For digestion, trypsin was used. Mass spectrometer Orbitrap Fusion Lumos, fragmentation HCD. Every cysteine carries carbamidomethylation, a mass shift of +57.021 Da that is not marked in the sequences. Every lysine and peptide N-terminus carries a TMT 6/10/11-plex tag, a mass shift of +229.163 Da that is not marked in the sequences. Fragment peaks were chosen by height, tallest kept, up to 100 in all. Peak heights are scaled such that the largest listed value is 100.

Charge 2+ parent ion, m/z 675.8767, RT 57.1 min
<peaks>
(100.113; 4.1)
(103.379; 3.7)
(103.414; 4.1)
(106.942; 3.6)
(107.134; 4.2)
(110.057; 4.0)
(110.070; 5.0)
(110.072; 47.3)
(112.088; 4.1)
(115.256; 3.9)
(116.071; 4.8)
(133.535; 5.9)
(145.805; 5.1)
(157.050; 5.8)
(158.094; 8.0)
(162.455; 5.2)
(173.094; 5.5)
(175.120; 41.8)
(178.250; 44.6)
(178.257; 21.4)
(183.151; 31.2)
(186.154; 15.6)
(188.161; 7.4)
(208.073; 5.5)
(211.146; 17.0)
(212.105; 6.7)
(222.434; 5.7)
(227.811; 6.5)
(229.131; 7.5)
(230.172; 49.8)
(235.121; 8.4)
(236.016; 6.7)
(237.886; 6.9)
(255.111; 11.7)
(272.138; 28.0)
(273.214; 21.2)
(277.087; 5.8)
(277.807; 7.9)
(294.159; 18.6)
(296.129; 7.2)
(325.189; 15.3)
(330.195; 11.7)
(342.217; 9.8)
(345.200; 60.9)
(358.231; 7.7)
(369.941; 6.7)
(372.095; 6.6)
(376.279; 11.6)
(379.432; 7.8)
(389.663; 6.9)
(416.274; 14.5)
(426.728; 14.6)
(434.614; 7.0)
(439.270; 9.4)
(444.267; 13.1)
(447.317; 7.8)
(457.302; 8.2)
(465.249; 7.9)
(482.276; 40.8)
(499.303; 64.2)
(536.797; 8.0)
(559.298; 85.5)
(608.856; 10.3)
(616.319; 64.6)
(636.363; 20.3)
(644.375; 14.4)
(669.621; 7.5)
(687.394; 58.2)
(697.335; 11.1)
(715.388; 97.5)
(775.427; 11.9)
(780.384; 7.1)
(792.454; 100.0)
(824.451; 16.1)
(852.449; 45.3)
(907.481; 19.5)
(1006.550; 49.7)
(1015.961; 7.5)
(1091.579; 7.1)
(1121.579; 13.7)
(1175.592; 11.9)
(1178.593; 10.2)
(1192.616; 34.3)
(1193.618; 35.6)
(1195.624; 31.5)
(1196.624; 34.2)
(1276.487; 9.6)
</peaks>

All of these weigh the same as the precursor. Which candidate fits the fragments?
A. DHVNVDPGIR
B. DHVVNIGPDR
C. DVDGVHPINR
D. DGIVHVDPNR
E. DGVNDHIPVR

C, which is DVDGVHPINR. Matched b and y fragment ions: 3 for A, 3 for B, 13 for C, 3 for D and 3 for E.

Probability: 0.99
Assigned peaks: 175.12 = y(1), 499.30 = y(4), 636.36 = y(5), 792.45 = y(7), 907.48 = y(8), 1006.55 = y(9), 345.20 = b(1), 444.27 = b(2), 559.30 = b(3), 616.32 = b(4), 715.39 = b(5), 852.45 = b(6), 426.73 = b(6)(2+), 158.09 = y(1)-NH3, 272.14 = y(2)-NH3, 482.28 = y(4)-NH3, 775.43 = y(7)-NH3, 416.27 = a(2), 687.39 = a(5), 824.45 = a(6), 183.15 = internal-PI-CO, 211.15 = internal-PI, 235.12 = internal-HP, 294.16 = internal-GVH, 325.19 = internal-PIN, 110.07 = immonium H, 112.09 = immonium R-NH3, 230.17 = cleaved tag